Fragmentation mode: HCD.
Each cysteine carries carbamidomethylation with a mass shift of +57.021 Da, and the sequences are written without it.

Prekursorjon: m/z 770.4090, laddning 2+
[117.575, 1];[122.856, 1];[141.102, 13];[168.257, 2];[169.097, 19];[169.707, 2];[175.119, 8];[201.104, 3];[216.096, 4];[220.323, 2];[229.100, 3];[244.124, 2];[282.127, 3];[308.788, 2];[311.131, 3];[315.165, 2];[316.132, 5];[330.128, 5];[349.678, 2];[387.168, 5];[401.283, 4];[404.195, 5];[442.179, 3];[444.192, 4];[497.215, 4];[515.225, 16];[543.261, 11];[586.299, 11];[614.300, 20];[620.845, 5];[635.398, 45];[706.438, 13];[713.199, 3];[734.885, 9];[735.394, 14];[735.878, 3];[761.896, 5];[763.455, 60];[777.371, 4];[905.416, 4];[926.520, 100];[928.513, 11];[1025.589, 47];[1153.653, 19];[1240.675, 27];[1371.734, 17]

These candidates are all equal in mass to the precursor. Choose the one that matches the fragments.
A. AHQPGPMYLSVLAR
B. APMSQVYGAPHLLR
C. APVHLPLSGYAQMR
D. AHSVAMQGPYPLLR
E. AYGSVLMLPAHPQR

APMSQVYGAPHLLR, option B. How many b and y ions does each candidate match? 2 for A, 18 for B, 4 for C, 3 for D and 2 for E.

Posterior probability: 0.99
Interpreted peaks:
m/z 926.520: y8
m/z 763.455: y7
m/z 1025.589: y9
m/z 635.398: y5
m/z 1240.675: y11
m/z 614.300: b6
m/z 1153.653: y10
m/z 169.097: b2
m/z 1371.734: y12
m/z 515.225: b5
m/z 706.438: y6
m/z 141.102: a2
m/z 543.261: internal PMSQV
m/z 586.299: a6
m/z 734.885: y13 2+
m/z 175.119: y1
m/z 387.168: b4
m/z 620.845: y11 2+
m/z 316.132: internal PMS
m/z 761.896: p-NH3 2+
m/z 401.283: y3
m/z 444.192: internal PMSQ
m/z 905.416: b9
m/z 777.371: b7
m/z 216.096: internal SQ
m/z 497.215: b5-H2O
m/z 201.104: internal PM-CO
m/z 229.100: internal PM
m/z 282.127: b3-H2O
m/z 315.165: internal SQV